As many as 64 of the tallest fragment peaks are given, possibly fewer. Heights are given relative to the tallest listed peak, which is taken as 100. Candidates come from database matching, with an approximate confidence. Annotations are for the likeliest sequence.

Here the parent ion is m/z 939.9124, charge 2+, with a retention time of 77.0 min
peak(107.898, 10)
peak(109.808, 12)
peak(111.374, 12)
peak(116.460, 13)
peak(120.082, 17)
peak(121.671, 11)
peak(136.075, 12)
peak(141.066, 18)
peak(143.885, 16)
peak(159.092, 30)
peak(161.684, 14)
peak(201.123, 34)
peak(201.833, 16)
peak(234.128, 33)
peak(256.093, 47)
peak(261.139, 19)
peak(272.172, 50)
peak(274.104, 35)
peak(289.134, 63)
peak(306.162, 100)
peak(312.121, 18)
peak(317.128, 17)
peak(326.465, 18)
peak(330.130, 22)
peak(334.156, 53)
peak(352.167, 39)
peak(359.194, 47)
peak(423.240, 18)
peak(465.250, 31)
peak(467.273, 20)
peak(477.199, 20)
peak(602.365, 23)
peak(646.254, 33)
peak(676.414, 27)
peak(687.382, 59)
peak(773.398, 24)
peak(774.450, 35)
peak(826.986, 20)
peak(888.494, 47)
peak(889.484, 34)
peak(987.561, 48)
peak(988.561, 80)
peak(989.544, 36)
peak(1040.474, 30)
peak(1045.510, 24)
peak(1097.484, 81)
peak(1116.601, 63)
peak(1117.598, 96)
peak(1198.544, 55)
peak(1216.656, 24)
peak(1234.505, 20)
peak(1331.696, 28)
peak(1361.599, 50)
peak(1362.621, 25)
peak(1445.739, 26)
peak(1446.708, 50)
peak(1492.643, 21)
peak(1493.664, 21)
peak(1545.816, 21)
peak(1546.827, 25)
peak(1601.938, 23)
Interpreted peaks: 1040.47 (y7), 1097.48 (y8 +G), 1198.54 (y9 +T), 1361.60 (y10 +Y), 1492.64 (y11 +M), 274.10 (b3 +GTD), 141.07 (b2-H2O), 256.09 (b3-H2O), 136.08 (imm(Y)), 159.09 (imm(W))
Putative IDs: {"GTDIMYTGTLDC[Cysteinyl]WRK": "very low"}

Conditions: Species sampled: Homo sapiens. The sample: strain: HCCLM3; material: cells; treatment: ionizing irradiation; extract: CRTC2 pull-down, tryptic digest. The sample was digested using trypsin. Instrument = Orbitrap Eclipse; fragmentation = HCD.